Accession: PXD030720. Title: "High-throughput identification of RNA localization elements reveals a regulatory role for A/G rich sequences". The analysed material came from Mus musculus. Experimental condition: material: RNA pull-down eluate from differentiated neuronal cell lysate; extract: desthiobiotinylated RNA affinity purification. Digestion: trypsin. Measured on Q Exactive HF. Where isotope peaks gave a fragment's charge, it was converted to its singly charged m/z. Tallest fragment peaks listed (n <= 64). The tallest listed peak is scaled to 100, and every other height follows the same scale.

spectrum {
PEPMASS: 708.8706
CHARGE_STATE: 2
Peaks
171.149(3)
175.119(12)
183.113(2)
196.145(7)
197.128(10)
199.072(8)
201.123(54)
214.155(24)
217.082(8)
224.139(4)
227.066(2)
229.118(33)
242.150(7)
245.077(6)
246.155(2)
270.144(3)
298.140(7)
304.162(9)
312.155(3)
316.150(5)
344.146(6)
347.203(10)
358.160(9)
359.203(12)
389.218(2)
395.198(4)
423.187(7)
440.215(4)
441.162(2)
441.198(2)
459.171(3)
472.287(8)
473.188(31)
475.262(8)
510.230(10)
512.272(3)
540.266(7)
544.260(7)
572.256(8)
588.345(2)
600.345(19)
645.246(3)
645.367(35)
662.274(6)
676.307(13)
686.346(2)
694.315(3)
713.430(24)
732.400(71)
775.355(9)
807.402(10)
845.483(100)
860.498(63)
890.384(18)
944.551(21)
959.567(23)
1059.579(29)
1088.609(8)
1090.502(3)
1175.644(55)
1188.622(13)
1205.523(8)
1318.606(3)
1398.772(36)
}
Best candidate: DIEDVLSGIQTAR
P(correct): 99%
Precursor error: +0.7 ppm; Intensity explained: 54%; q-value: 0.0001; Taxon: Mus musculus
Explained peaks: 845.483 = y(8), 732.400 = y(7), 201.123 = a(2), 645.367 = y(6), 229.118 = b(2), 473.188 = b(4), 1059.579 = y(10), 214.155 = internal IQ-CO, 944.551 = y(9), 1188.622 = y(11), 175.119 = y(1), 347.203 = y(3), 358.160 = b(3), 475.262 = y(4), 217.082 = internal ED-CO, 572.256 = b(5), 242.150 = internal IQ, 544.260 = a(5), 245.077 = internal ED, 344.146 = internal EDV, 588.345 = y(5), 246.155 = y(2), 227.066 = internal ED-H2O